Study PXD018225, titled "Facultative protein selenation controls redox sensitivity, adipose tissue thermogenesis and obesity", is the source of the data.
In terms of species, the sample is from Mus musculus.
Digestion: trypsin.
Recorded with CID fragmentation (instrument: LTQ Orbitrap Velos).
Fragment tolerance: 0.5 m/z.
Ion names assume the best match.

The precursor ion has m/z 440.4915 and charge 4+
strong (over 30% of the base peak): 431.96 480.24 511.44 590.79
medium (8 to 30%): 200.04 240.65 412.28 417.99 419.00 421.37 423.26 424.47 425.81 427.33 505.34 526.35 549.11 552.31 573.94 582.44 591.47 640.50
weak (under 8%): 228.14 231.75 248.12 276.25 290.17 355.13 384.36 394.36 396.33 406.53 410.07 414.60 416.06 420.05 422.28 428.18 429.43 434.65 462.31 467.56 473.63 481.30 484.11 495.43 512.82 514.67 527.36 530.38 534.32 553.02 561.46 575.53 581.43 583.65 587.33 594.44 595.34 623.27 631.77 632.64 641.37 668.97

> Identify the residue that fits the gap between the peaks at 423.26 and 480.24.
The gap is 56.98, which matches glycine (G), residue mass 57.02.

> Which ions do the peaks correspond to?
- 276.25: y2 +TR
- 423.26: y3 +M[Oxidation]
- 480.24: y4 +G
- 240.65: y4^2+
- 590.79: b9^2+
- 640.50: b10^2+ +V
- 552.31: b3-H2O
- 481.30: y4 M+1

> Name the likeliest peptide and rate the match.
- [TMT6plex]-NLLHVTDTGVGM[Oxidation]TR - 0.99

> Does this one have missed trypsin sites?
None present.

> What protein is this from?
Endoplasmin (Hsp90b1, P08113), residues 143 to 156.